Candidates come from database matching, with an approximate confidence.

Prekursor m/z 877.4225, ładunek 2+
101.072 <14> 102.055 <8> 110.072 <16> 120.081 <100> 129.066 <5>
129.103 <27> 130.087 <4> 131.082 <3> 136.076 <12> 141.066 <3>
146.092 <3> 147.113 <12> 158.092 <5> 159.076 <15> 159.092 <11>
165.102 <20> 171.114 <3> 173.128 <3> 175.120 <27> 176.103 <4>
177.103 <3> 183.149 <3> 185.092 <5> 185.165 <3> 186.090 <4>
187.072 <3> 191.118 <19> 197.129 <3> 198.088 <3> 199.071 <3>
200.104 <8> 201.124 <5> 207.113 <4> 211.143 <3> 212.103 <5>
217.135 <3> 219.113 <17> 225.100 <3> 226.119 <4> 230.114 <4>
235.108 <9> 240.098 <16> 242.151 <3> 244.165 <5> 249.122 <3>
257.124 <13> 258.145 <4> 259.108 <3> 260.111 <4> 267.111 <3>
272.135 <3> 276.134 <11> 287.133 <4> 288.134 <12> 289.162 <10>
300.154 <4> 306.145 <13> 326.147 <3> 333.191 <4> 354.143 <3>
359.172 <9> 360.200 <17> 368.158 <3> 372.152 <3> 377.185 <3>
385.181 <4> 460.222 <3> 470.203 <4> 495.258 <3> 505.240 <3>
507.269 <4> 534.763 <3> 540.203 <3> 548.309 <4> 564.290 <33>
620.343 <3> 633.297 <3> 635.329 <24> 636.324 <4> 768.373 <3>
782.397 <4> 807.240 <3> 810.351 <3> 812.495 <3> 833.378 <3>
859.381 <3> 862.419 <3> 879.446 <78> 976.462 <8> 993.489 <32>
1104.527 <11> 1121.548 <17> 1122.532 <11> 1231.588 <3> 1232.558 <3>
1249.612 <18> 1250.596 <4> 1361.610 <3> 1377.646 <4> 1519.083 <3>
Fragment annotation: y1 +R at 175.12, y2 +N at 289.16, y3 +A at 360.20, y4 +F at 507.27, y5 +G at 564.29, y6 +A at 635.33, y7 +F at 782.40, y8 +P at 879.45, y9 +N at 993.49, y10 +Q at 1121.55, y11 +Q at 1249.61, y14^2+ +SAQ at 768.37, b2 +FA at 219.11, b3 +S at 306.15, b4 +A at 377.19, b5 +Q at 505.24, b6 +Q at 633.30, y1-NH3 at 158.09, y2-NH3 at 272.14, y8-NH3 at 862.42, y9-NH3 at 976.46, y10-NH3 at 1104.53, b3-H2O at 288.13, b4-H2O at 359.17, a2 at 191.12, AG internal at 129.07, AS-CO internal at 131.08, AS-H2O internal at 141.07, AS internal at 159.08, AQ internal at 200.10, NP internal at 212.10, ASA internal at 230.11, QQ internal at 257.12, FAG internal at 276.13, SAQ internal at 287.13, QQQ internal at 385.18, immonium Q at 101.07, immonium F at 120.08
Proposed sequence: FASAQQQNPFAGFANR
Reliability: firm
Modifications: none
Calculated monoisotopic mass: 1752.8332 Da
Precursor mass error: -1.6 ppm
Cleavages seen: 14 of 15
Organism: Neurospora crassa
Precursor neutral mass: 1752.830 Da
Order taken from the database: F1-A2

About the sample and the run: Source species: Neurospora crassa. The sample: strain: FGSC 2489; genotype: wild type; medium: Vogel's salts, pre-grown on 2% sucrose; treatment: D-galacturonic acid + L-rhamnose; dose: 1 mM each; time: 2 minute. enzyme=trypsin. Run on Q Exactive.